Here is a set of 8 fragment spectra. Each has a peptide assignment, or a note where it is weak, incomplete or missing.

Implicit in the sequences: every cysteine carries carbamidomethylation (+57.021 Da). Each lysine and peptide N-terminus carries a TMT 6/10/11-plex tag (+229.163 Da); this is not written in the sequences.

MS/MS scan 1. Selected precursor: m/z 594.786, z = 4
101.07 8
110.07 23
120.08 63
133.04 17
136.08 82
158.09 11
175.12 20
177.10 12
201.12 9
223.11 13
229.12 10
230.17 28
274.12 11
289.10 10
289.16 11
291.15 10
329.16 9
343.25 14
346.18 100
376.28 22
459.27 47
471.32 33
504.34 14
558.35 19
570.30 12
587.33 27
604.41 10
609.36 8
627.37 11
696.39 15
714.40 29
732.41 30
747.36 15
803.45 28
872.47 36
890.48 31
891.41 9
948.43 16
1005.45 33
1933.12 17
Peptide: LQSSSASYGGGFGGGSCQLGGGR, probability 0.99
Marked peaks:
- Q immonium, 101.07
- F immonium, 120.08
- C(cam) immonium, 133.04
- Y immonium, 136.08
- y1-NH3, 158.09
- y1, 175.12
- cleaved tag, 230.17
- int CQ, 289.10
- y3, 289.16
- y4-NH3, 329.16
- b1, 343.25
- y4, 346.18
- y5, 459.27
- b2, 471.32
- b3, 558.35
- y6-NH3, 570.30
- y6, 587.33
- b4-H2O, 627.37
- b5-H2O, 714.40
- b5, 732.41
- y7, 747.36
- b6, 803.45
- b7-H2O, 872.47
- b7, 890.48
- y9, 891.41
- y10, 948.43
- y11, 1005.45

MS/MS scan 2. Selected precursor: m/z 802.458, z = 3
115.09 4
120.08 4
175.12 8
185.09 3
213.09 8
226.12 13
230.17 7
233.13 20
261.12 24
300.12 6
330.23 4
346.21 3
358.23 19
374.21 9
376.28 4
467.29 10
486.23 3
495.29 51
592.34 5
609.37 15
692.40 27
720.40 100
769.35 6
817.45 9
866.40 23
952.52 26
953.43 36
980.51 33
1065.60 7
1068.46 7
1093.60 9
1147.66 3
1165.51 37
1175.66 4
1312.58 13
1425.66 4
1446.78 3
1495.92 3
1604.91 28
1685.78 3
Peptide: QKTACGAPSGICLQVK, probability 0.60
Marked peaks:
- cleaved tag, 230.17
- a1, 330.23
- b1, 358.23
- y1, 376.28
- a7, 1147.66
- b7, 1175.66

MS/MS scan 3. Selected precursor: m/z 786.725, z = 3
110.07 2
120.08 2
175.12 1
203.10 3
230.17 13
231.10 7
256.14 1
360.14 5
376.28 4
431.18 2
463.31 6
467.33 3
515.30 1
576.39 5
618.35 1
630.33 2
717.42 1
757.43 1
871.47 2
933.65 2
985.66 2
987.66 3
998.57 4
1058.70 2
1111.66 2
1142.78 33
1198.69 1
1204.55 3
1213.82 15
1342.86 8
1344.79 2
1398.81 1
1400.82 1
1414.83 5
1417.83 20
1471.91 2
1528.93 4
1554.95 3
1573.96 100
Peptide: LPTDTLQELLDM(ox)HAACER, probability 0.60
Marked peaks:
- H immonium, 110.07
- y1, 175.12
- cleaved tag, 230.17
- b5, 757.43
- b7, 998.57

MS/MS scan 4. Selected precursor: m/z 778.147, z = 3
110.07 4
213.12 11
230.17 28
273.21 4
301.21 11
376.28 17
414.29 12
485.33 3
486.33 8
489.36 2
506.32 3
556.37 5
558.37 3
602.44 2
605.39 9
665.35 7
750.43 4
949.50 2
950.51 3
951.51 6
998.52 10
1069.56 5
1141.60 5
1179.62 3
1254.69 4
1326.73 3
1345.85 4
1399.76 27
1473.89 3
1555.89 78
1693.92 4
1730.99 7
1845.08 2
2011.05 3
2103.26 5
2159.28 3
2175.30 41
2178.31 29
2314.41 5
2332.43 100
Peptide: KEAAEKEQELLK, probability 0.90
Marked peaks:
- cleaved tag, 230.17
- y1, 376.28
- y2, 489.36
- y3, 602.44
- y7, 1345.85
- b7, 1473.89
- b9, 1730.99
- p, 2332.43

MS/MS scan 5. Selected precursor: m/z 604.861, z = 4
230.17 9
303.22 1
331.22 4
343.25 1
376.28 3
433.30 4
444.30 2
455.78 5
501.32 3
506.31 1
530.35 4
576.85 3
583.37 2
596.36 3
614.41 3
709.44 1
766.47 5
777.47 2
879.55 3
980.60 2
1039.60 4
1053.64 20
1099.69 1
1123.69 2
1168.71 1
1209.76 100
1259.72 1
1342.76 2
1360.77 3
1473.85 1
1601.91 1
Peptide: KPLTSNCTIQIATPGK, probability 0.90
Marked peaks:
- cleaved tag, 230.17
- y1, 376.28
- y2, 433.30
- y3, 530.35
- b6, 1099.69
- b7, 1259.72
- b8-H2O, 1342.76
- b8, 1360.77
- b9, 1473.85
- b10, 1601.91

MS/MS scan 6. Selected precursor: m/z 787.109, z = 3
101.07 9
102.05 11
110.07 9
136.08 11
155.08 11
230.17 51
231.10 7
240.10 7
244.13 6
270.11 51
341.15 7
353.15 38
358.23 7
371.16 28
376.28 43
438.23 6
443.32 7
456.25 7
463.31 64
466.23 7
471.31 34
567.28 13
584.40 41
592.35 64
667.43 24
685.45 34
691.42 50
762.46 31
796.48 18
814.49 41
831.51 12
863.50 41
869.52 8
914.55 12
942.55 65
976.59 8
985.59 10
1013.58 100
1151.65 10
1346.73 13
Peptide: AGLLTEQAPGDTLTAVESK, probability 0.99
Marked peaks:
- Q immonium, 101.07
- E immonium, 102.05
- int PG, 155.08
- cleaved tag, 230.17
- int TE, 231.10
- int PGD, 270.11
- int APGD, 341.15
- b2, 358.23
- int PGDT, 371.16
- y1, 376.28
- a3, 443.32
- y2, 463.31
- b3, 471.31
- b4, 584.40
- y3, 592.35
- b5-H2O, 667.43
- b5, 685.45
- y4, 691.42
- y5, 762.46
- b6-H2O, 796.48
- b6, 814.49
- y6, 863.50
- a7, 914.55
- b7, 942.55
- y7, 976.59
- a8, 985.59
- b8, 1013.58
- y11, 1346.73

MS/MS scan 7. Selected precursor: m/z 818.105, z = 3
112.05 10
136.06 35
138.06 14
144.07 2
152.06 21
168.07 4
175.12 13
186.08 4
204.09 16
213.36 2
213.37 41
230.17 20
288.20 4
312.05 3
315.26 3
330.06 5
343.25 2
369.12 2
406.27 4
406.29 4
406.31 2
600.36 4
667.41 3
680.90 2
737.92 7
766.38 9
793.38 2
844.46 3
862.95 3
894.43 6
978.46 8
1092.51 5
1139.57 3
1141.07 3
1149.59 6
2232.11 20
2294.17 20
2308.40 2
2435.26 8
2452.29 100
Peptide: IQEQFQKNPDSYNGAVR, probability 0.90
Marked peaks:
- y1, 175.12
- cleaved tag, 230.17
- a1, 315.26
- b1, 343.25
- b3, 600.36
- b7^2+, 680.90
- b8^2+, 737.92
- y7, 766.38
- y13^2+, 862.95
- y9, 978.46
- y10, 1092.51
- p, 2452.29

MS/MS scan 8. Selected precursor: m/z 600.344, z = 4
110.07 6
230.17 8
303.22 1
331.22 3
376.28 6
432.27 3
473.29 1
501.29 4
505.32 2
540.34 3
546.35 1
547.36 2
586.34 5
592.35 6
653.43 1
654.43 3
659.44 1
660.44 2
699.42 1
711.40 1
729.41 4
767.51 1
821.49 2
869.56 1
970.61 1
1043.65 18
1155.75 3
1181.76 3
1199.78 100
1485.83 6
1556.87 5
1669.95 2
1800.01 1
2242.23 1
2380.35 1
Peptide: LQDLQGEKDALHSEK, probability 0.99
Marked peaks:
- H immonium, 110.07
- cleaved tag, 230.17
- y1, 376.28
- y2, 505.32
- b3, 586.34
- y3, 592.35
- b4, 699.42
- y4-H2O, 711.40
- y4, 729.41
- b9, 1485.83
- b10, 1556.87
- b11, 1669.95

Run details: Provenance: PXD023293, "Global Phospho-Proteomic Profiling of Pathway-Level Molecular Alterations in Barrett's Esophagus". Species sampled: Homo sapiens. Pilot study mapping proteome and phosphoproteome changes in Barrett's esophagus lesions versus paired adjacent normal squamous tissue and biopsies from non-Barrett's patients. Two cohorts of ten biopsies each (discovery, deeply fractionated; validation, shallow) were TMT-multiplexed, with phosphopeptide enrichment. enzyme=trypsin. Acquisition was done on Q Exactive HF-X. Where isotope peaks gave a fragment's charge, it was converted to its singly charged m/z.